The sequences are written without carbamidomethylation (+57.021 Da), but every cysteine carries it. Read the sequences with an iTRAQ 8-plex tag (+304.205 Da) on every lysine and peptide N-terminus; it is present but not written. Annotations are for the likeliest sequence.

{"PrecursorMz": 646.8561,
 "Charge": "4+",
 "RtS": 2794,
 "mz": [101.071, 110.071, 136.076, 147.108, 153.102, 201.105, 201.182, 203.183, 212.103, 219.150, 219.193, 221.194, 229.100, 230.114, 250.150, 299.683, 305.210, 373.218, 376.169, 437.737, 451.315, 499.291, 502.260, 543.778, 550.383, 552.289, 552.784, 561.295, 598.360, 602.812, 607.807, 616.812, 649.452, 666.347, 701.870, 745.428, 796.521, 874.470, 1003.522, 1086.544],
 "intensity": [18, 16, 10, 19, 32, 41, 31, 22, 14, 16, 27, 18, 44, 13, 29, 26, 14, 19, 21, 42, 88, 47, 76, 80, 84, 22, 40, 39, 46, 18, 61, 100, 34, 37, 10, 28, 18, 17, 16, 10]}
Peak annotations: 451.315 [y1] | 550.383 [y2] | 649.452 [y3] | 796.521 [y4] | 499.291 [b2] | 250.150 [b2++] | 598.360 [b3] | 299.683 [b3++] | 745.428 [b4] | 373.218 [b4++] | 874.470 [b5] | 437.737 [b5++] | 502.260 [b6++] | 552.784 [b7++] | 616.812 [b8++] | 666.347 [b9++] | 701.870 [b10++] | 1086.544 [b7-H2O] | 543.778 [b7-H2O++] | 607.807 [b8-H2O++] | 201.105 [int(PM-CO)] | 212.103 [int(TQ-H2O)] | 229.100 [int(PM)] | 230.114 [int(TQ)] | 376.169 [int(PMF)] | 101.071 [Q immonium] | 110.071 [H immonium] | 305.210 [whole tag]
Suggested sequence: GHVFEETQVAGTPMFVVK
Probability correct: 99%
Close rivals: none in contention
Modified residues: only the fixed ones | Molecular formula: C104[13C]14H186N28[15N]2O32S | Calculated mass: 2583.3981 Da | Precursor error: -1.1 ppm | Source protein: Elongation factor 2 (EEF2, A0A452EIR1) | Position in protein: 768-785 | Residues whose order the peaks leave open: G1-H2, G11-M14

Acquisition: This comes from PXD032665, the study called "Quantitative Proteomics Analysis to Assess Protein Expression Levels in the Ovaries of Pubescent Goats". The sample derives from Capra hircus. The sample: strain: Anhui white goat; material: ovary; itraq mix: prepubertal and pubertal ovaries. Proteolysis was carried out with trypsin. MS used: Q Exactive HF.